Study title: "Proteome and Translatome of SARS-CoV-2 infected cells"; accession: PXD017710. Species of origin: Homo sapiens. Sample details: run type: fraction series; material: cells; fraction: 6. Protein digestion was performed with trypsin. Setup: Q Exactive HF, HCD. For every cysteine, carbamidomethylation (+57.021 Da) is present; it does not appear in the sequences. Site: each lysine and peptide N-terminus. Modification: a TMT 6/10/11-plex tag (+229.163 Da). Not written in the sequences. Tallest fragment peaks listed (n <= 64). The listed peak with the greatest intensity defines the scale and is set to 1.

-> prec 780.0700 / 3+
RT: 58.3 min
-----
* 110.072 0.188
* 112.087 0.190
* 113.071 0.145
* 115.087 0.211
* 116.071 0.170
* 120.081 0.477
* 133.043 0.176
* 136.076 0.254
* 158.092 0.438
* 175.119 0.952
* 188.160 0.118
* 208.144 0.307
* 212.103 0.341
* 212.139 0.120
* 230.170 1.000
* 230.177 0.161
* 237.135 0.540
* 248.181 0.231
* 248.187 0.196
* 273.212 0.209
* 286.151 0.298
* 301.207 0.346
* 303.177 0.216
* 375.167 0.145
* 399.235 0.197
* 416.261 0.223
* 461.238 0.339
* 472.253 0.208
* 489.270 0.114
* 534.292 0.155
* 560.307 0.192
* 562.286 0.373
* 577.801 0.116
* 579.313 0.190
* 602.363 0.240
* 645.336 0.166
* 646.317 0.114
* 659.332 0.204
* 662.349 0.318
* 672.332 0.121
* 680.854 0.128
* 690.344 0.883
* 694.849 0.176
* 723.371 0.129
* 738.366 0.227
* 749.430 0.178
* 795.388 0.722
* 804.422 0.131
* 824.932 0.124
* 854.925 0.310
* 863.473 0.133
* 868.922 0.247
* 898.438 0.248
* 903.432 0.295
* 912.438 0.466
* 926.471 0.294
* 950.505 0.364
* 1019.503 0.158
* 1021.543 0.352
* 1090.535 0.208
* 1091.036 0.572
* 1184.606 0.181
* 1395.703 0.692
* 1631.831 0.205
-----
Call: ACTQPRPNYASNFSVIGAR (firm)
Formula: C98[13C]4H161N30[15N]O30S | Theoretical neutral mass: 2337.1851 Da | Precursor error: +1.3 ppm | Share of listed intensity explained: 73% | Bonds covered: 15 of 18 | Protein: Cyclin-G-associated kinase (GAK, O14976) | Protein's organism: Homo sapiens | Order not shown by the fragments: P5-R6, P7-N8, G17-A18
What each peak is:
m/z 175.119: y1
m/z 303.177: y3
m/z 416.261: y4
m/z 602.363: y6
m/z 749.430: y7
m/z 863.473: y8
m/z 950.505: y9
m/z 1021.543: y10
m/z 1184.606: y11
m/z 1395.703: y13
m/z 824.932: y15(2+)
m/z 1019.503: y18(2+)
m/z 301.207: b1
m/z 461.238: b2
m/z 562.286: b3
m/z 690.344: b4
m/z 472.253: b6(2+)
m/z 577.801: b8(2+)
m/z 659.332: b9(2+)
m/z 694.849: b10(2+)
m/z 738.366: b11(2+)
m/z 795.388: b12(2+)
m/z 868.922: b13(2+)
m/z 912.438: b14(2+)
m/z 158.092: y1-NH3
m/z 286.151: y3-NH3
m/z 399.235: y4-NH3
m/z 1631.831: y15-NH3
m/z 672.332: b4-H2O
m/z 926.471: b6-NH3
m/z 903.432: b14-H2O(2+)
m/z 273.212: a1
m/z 534.292: a3
m/z 662.349: a4
m/z 212.103: int(PN)
m/z 375.167: int(PNY)
m/z 112.087: R-NH3 immonium
m/z 120.081: F immonium
m/z 133.043: C(cam) immonium
m/z 136.076: Y immonium
m/z 230.170: cleaved tag